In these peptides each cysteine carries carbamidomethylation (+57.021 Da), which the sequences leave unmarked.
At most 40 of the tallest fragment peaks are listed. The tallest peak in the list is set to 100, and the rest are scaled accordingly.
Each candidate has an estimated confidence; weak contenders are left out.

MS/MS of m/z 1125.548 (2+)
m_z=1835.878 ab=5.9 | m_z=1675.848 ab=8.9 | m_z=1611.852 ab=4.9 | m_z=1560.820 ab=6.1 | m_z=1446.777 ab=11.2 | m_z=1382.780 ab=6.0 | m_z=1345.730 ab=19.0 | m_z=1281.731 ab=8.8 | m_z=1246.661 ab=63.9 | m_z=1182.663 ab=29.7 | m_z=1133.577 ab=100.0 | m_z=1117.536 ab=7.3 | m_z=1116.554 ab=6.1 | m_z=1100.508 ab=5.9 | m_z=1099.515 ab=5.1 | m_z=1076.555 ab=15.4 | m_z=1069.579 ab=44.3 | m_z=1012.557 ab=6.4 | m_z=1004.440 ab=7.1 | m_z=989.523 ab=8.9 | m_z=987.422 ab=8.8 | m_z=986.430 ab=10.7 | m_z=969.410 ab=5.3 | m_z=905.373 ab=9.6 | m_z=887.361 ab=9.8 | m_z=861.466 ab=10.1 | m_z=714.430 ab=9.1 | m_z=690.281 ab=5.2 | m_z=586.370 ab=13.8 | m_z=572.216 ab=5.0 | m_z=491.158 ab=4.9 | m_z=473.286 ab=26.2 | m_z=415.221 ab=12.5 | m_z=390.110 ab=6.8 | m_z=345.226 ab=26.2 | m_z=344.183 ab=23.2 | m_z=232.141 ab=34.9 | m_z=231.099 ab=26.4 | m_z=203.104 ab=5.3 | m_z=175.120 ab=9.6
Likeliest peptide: TELACN[+0.9840]NTVIGSQM[+15.9949]QLQLGR
Confidence: 99%
Mods: deamidation on N6 and oxidation on M14 | Molecular formula: C91H156N28O34S2 | Monoisotopic mass: 2249.0780 Da | Share of listed intensity explained: 97% | Cleavages seen: 18 of 19 | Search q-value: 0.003 | Observed mass: 2249.081 Da | Stretches of unproven order: T1-E2
Fragment matches:
mz,ion
1133.58,y10
1246.66,y11
1069.58,y10-CH4SO
232.14,y2
1182.66,y11-CH4SO
231.10,b2
473.29,y4
345.23,y3
344.18,b3
1345.73,y12
1076.56,y9
586.37,y5
415.22,b4
1446.78,y13
986.43,b9-H2O
861.47,y7
887.36,b8-H2O
175.12,y1
905.37,b8
714.43,y6
989.52,y8
1675.85,y15
987.42,b9-NH3
1281.73,y12-CH4SO
1004.44,b9
390.11,internal CN[+0.9840]N
1012.56,y9-CH4SO
1116.55,precursor-H2O^2
1560.82,y14
1382.78,y13-CH4SO
1835.88,y16
1100.51,b10-NH3
203.10,a2
690.28,b6
1099.52,b10-H2O
491.16,internal CN[+0.9840]NT
1611.85,y15-CH4SO

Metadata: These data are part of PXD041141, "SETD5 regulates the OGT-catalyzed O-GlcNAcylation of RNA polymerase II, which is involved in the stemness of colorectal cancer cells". The sample was sourced from Homo sapiens. The sample: strain: HEK293T; material: cells, anti-FLAG immunoprecipitate (SETD5 gel band); genotype: Flag-SETD5 and OGT overexpression; treatment: Thiamet-G (OGA inhibitor); extract: anti-FLAG immunoprecipitation, in-gel tryptic digest. Protease: trypsin. The measurements used Orbitrap Fusion Lumos as the mass spectrometer and HCD for fragmentation.